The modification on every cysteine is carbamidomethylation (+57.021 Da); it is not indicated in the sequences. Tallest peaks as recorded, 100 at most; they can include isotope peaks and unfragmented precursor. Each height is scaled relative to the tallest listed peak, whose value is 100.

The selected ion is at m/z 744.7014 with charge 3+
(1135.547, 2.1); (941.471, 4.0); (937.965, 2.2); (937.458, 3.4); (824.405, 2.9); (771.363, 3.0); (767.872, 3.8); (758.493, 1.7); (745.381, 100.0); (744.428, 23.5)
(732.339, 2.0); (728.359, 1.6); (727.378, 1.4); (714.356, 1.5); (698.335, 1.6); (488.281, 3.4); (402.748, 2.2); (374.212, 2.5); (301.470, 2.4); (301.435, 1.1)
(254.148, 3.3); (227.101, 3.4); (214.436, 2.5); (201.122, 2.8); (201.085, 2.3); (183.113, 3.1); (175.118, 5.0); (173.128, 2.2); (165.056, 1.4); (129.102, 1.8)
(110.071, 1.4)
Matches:
1. VTASPEIAEAGAGHGLGPAGDAGAR, 0.90
Elemental formula: C93H150N30O34 | Monoisotopic mass: 2231.0931 Da | Precursor mass error: -4.8 ppm | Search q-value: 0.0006 | Neutral mass: 2231.082 Da
Matched peaks: immonium H (110.071), a2 (173.128), y1 (175.118), b2-H2O (183.113), internal-AE (201.085), b2 (201.122), internal-PE (227.101), b3-H2O (254.148), y4 (374.212), y8 (714.356), y17++ (732.339), y18++ (767.872), y9 (771.363), y19++ (824.405), y21++ (937.458), y21++ iso1 (937.965), y11 (941.471), y13 (1135.547)

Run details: The biological source of the sample is Sus scrofa domesticus. Enzyme: trypsin. How were the spectra acquired? On Q Exactive HF, using HCD.